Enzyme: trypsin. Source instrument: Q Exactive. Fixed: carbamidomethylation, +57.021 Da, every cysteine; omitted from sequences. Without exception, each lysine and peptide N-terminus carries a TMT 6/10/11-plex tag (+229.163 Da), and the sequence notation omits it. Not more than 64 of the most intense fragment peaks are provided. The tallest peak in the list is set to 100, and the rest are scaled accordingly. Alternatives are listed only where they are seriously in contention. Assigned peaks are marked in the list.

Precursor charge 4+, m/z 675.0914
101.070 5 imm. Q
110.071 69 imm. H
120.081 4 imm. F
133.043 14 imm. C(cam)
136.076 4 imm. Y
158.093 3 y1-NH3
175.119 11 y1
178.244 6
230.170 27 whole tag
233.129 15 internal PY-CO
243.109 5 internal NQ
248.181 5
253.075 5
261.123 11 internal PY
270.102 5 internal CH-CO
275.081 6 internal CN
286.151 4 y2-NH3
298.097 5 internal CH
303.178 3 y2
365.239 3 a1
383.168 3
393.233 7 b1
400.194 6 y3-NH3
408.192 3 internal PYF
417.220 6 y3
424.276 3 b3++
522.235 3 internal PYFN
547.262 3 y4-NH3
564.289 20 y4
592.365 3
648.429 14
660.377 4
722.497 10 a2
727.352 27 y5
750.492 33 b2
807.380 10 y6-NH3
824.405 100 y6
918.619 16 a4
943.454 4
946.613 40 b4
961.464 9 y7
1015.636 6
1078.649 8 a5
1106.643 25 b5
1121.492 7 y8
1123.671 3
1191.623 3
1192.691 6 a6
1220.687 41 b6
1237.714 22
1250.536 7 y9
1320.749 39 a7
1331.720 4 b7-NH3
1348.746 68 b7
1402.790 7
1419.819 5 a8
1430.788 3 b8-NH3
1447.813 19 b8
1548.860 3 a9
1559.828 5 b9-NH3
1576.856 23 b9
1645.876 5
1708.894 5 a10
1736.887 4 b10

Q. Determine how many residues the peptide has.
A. Residue count: 17.

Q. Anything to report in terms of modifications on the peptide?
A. Modifications to report: none.

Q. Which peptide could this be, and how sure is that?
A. YKPVCNQVECHPYFNQR (confidence 99%)